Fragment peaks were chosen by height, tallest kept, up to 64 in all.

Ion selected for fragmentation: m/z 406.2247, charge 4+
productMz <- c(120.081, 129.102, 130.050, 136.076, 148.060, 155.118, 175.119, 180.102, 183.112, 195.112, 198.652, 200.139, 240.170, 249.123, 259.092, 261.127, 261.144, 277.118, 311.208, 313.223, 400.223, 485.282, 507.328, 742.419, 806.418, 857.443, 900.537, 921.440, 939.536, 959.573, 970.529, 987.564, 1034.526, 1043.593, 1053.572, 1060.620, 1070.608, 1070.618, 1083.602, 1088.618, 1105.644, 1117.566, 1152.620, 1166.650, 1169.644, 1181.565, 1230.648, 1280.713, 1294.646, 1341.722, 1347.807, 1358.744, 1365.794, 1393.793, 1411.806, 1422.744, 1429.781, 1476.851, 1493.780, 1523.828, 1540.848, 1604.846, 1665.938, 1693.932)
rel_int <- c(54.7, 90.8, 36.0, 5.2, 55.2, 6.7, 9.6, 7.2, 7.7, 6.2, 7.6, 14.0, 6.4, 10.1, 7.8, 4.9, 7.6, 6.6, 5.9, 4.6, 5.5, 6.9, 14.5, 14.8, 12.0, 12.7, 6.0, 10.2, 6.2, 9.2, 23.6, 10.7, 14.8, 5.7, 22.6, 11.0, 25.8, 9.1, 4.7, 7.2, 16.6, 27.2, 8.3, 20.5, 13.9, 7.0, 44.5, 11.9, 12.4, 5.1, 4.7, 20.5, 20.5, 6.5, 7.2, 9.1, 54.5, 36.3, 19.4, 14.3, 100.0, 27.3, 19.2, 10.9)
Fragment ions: 148.060 is y1, 261.144 is y2, 806.418 is y6, 921.440 is y7, 1034.526 is y8, 1181.565 is y9, 1294.646 is y10, 1422.744 is y11, 1493.780 is y12, 200.139 is b2, 130.050 is y1-H2O, 742.419 is y6-CH4SO, 857.443 is y7-CH4SO, 970.529 is y8-CH4SO, 1117.566 is y9-CH4SO, 1230.648 is y10-CH4SO, 1358.744 is y11-CH4SO, 1429.781 is y12-CH4SO, 183.112 is b2-NH3, 311.208 is b3-NH3, 400.223 is b7-NH3 2+, 1169.644 is b10-CH4SO
Putative peptide: KAKIM(+15.99)LDNM(+15.99)RKLE [high, 99%]
Modifications: oxidation on M5 and oxidation on M9 | Elemental formula: C68H124N20O21S2 | Error: +0.3 ppm | Matched intensity: 39% | Cleavages seen: 9 of 12 | Protein's organism: Homo sapiens | Neutral mass: 1620.870 Da | Order not fixed by the main ion series: N8-K11

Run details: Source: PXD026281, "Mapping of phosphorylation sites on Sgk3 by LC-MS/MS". The sample was obtained from Homo sapiens. Sample details: strain: HEK 293T cells (expression host); material: purified recombinant Sgk3 protein; extract: GluC digest. Digestion: Glu-C. For these measurements the instrument was Q Exactive. The peak lists were processed by MaxQuant, which moves fragments of known charge to their 1+ m/z.